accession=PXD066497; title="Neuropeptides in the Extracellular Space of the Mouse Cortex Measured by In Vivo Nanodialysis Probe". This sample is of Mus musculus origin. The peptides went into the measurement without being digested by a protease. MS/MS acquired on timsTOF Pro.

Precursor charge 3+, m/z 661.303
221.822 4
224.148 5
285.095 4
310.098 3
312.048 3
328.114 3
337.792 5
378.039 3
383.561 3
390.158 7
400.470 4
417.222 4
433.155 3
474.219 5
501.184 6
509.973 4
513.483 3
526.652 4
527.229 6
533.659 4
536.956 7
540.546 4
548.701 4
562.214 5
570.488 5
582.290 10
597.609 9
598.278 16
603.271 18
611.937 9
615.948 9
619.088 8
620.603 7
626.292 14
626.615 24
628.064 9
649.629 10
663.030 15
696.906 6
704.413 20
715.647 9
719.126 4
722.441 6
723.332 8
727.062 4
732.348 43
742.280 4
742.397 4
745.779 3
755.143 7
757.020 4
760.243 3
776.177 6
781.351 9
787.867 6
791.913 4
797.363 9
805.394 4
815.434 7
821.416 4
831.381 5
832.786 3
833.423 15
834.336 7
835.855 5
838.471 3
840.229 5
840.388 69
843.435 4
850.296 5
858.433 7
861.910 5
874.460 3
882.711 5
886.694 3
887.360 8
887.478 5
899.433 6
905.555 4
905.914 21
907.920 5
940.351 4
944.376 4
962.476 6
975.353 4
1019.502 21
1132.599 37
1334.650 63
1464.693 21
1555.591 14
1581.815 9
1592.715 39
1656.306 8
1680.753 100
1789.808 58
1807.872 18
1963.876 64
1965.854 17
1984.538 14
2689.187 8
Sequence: SSQSEESDLGEEGKKRES (high, 99%)
PTMs: none
Elemental formula: C77H128N24O37
Calculated monoisotopic mass: 1980.8872 Da
Matched intensity: 36%
Bonds covered: 9 of 17
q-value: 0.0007
From protein: DCC-interacting protein 13-alpha (Appl1, Q8K3H0)
Protein positions: 688-705
Neutral mass: 1980.887 Da
Order not fixed by the main ion series: S1-Q3, S7-D8, G13-S18
Ion assignments:
* 704.413 = y6+
* 417.222 = y7++
* 962.476 = y8+
* 1019.502 = y9+
* 1132.599 = y10+
* 1334.650 = y12+
* 732.348 = y13++
* 1592.715 = y14+
* 840.388 = y15++
* 390.158 = b4+
* 850.296 = b8+
* 815.434 = y7-H2O+
* 723.332 = y13-H2O++
* 787.867 = y14-H2O++
* 831.381 = y15-H2O++
* 1789.808 = y16-H2O+
* 501.184 = b5-H2O+
* 433.155 = int(SEES)